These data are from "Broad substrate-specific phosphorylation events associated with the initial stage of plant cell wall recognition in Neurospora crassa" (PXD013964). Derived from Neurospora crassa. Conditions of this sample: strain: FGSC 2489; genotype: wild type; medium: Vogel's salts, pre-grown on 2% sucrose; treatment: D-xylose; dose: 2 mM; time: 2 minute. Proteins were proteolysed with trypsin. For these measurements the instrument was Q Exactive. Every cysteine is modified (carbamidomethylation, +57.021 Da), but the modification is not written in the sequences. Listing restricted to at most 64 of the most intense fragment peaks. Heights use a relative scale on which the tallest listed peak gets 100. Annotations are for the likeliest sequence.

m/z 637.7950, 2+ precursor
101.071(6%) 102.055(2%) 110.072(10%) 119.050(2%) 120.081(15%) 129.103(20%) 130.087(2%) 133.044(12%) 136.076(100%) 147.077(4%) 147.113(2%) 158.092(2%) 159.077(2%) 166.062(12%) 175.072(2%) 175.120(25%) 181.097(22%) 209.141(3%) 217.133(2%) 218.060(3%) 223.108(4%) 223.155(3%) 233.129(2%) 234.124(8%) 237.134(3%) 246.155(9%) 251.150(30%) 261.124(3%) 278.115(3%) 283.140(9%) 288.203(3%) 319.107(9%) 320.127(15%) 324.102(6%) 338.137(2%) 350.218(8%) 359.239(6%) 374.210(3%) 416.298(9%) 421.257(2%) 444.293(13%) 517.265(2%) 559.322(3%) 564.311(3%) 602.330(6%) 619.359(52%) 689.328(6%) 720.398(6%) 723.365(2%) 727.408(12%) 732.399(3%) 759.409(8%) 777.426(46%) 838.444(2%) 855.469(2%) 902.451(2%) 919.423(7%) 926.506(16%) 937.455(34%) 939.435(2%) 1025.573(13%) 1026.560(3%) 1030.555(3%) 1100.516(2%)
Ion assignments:
136.076	imm. Y
619.359	y5+
777.426	y7+
937.455	y8+
175.120	y1+
320.127	b3-H2O+
133.044	imm. C(cam)
319.107	internal CGT
246.155	y2+
759.409	y7-H2O+
324.102	internal YC
720.398	y6+
359.239	y3+
602.330	y5-NH3+
147.077	a2+
374.210	internal PYL
261.124	internal PY
218.060	internal CG
158.092	y1-NH3+
233.129	internal PY-CO
159.077	internal GT
1100.516	y9+
338.137	b3+
175.072	b2+
Top candidate: SSYCGTPYLAR [99%]
Elemental formula: C55H83N15O18S
Precursor error: -0.5 ppm
Share of listed intensity explained: 57%
Cleavages seen: 8 of 10
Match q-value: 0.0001
From protein: Vacuolar protein sorting-associated protein 1 (NCU04100, Q7S7H9)
Neutral mass: 1273.575 Da
Residues the ladder does not order: P7-Y8